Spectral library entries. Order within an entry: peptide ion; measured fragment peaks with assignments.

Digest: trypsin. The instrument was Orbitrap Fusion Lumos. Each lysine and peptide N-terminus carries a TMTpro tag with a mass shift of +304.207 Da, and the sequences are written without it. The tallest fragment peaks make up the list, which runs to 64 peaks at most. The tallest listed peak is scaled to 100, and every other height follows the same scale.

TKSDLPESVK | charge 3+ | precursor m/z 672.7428
226.818 6
230.170 10
233.181 2
297.200 2
305.214 6 tag ion
376.287 5
388.288 2
404.283 9
444.289 8
451.320 15 y1
508.341 3
515.362 3
520.815 33 b4++
533.325 8
534.359 3
543.357 10
550.389 4 y2
577.357 14 b5++
606.320 7
637.420 9 y3
640.907 100
644.405 10
646.408 6
707.383 6
708.396 2
709.397 2
724.915 2 b8-H2O++
733.922 4 b8++
747.455 4
748.492 2
766.464 2 y4
774.448 2 b9-H2O++
812.486 2
856.509 3
863.516 17 y5
877.531 6
879.489 2
885.506 5
886.504 6
894.029 3
894.505 2
922.545 4
928.049 11
930.552 7
931.052 28
931.552 38
941.528 4
976.600 10 y6
999.588 5
1040.622 6 b4
1051.646 2
1119.669 20
1123.680 12
1125.689 7
1183.668 11
1187.677 8
1189.684 5
1225.679 2
1411.790 2
1632.918 2
1689.963 2
1693.939 4
1705.979 9
1707.976 12
Probability correct: 0.99

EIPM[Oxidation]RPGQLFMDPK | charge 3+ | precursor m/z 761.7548
226.813 5
226.830 6
230.170 8
233.186 1
283.140 3 int(PGQ)
305.215 3 tag ion
319.209 2
376.231 1
387.238 6
388.290 2
391.247 5
393.254 8
406.263 3 a1
415.264 4
434.257 15 b1
442.269 2
451.320 5 y1
519.346 7 a2
547.338 13 b2
548.373 69 y2
663.402 4 y3
740.421 57 parent-CH4SO+++
740.755 100 parent-CH4SO+++ isotope
744.456 3
757.076 3
789.360 2
794.436 3 y4
822.944 2
836.445 38
866.505 4
868.442 10 b12++
868.946 18 y12++
893.503 3
894.006 4
930.506 2 b5-NH3
941.513 2 y5
958.025 1
989.546 1
995.552 3
1029.562 12
1030.063 17
1031.563 12
1032.066 25
1064.066 8
1125.550 4
1189.556 1
1238.635 2
1334.715 2
1335.715 2
1442.732 2
1510.751 6
1514.761 7
1515.764 11
1516.766 14
1579.765 2
1581.771 3
1671.886 10 b12-CH4SO
1672.885 12 b12-CH4SO isotope
1735.890 2 b12
1736.891 3 y12
1896.975 3
1905.002 3
1905.994 4
1909.006 6
Probability correct: 0.98